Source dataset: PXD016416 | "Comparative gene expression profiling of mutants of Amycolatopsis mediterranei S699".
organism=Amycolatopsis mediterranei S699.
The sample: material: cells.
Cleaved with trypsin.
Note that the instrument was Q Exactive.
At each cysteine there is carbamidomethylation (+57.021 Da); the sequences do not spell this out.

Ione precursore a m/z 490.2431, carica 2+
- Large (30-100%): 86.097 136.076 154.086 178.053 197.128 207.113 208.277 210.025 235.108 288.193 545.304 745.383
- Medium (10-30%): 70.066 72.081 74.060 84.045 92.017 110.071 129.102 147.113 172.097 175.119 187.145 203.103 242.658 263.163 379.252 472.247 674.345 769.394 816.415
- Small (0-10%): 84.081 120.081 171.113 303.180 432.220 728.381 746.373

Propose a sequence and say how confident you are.
YAAELEGAR (prob. 0.90)

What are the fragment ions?
84.045 immonium E-H2O; 86.097 immonium L/I; 136.076 immonium Y; 175.119 y1; 207.113 a2; 235.108 b2; 303.180 y3; 432.220 y4; 545.304 y5; 674.345 y6; 745.383 y7; 816.415 y8

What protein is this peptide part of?
Chromosome partition protein Smc (smc, A0A9R0U792), residues 681 to 689.